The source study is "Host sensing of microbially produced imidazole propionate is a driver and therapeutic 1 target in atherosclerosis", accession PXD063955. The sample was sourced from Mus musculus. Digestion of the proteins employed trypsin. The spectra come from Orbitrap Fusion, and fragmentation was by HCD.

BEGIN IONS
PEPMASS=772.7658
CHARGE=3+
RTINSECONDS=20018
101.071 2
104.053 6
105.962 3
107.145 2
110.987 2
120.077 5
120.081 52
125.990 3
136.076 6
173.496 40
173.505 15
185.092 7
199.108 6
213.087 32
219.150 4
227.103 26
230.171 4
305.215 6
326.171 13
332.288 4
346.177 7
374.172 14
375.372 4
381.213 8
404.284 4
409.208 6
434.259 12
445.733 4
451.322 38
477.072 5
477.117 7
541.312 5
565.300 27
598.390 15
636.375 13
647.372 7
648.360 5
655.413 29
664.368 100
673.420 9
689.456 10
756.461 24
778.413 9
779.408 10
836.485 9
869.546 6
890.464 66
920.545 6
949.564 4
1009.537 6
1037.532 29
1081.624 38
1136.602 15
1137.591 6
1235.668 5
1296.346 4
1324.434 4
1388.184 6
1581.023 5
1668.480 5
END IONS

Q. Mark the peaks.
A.
- 451.32: y1
- 598.39: y2
- 655.41: y3
- 756.46: y4
- 869.55: y5
- 1081.62: y7
- 541.31: y7^2+
- 434.26: b1
- 565.30: b2
- 664.37: b3
- 890.46: b5
- 1037.53: b6
- 1136.60: b7
- 1235.67: b8
- 636.38: a3
- 1009.54: a6
- 185.09: int(PD-CO)
- 199.11: int(PE-CO)
- 213.09: int(PD)
- 227.10: int(PE)
- 326.17: int(VPE)
- 374.17: int(PEF)
- 104.05: M immonium
- 120.08: F immonium
- 305.22: whole tag

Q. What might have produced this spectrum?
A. (tmtpro)-EMVPEFVVPDLTGFK(tmtpro)
Posterior probability: 99%

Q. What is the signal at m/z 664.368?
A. That peak, m/z 664.368, is b3: the first 3 residues (EMV), charge 1+.

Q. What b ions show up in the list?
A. b1, b2, b3, b5, b6, b7 and b8.

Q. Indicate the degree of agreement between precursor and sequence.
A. Against the calculated m/z of 772.7650, the error is +1.0 ppm.

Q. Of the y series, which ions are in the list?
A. y1, y2, y3, y4, y5 and y7.